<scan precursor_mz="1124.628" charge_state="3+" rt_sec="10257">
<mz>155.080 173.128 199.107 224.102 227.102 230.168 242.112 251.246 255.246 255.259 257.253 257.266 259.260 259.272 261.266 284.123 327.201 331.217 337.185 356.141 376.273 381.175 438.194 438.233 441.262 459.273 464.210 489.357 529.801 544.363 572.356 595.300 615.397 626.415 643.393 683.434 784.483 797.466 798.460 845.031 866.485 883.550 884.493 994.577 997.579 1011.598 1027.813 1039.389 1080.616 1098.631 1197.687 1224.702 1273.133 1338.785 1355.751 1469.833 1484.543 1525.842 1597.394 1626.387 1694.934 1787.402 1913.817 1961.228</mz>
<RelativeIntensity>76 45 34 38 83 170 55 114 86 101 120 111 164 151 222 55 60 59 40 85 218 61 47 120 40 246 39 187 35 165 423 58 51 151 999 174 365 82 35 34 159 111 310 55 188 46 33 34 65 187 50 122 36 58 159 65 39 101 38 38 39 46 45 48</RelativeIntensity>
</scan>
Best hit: (tmt)-TQIAPGSITVTGIGPGPEELVNQVTGHLK(tmt) (prob. 99%)
Chemical formula: C144[13C]8H253N37[15N]2O46
Intensity explained: 70%
Bonds covered: 17 of 28
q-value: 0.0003
Source protein: peptidyl-tRNA hydrolase (MGAL_10B021529, A0A8B6CCL2)
Residues: 70-98
Order taken from the database: P5-G6, T11-G12, I13-N22
Peaks accounted for: 376.273: y1; 489.357: y2; 626.415: y3; 683.434: y4; 784.483: y5; 883.550: y6; 1011.598: y7; 331.217: b1; 459.273: b2; 572.356: b3; 643.393: b4; 797.466: b6; 884.493: b7; 997.579: b8; 1098.631: b9; 1197.687: b10; 1355.751: b12; 994.577: y7-NH3; 441.262: b2-H2O; 866.485: b7-H2O; 1080.616: b9-H2O; 544.363: a3; 615.397: a4; 155.080: int. PG; 199.107: int. PE-CO; 224.102: int. PGS-H2O; 227.102: int. PE; 242.112: int. PGS; 284.123: int. GPE; 327.201: int. LVN; 356.141: int. PEE; 381.175: int. PGPE; 230.168: cleaved tag

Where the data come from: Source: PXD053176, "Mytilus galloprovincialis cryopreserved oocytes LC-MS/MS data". Source species: Mytilus galloprovincialis. Experimental condition: material: oocytes; multiplexed conditions: seawater control, DMSO 1.5 M, ethylene glycol 1.5 M, each cryoprotectant with flash freezing or monitored slow freezing; fraction: 7. The peptides come from proteins digested with trypsin. Data acquired on LTQ Orbitrap Elite.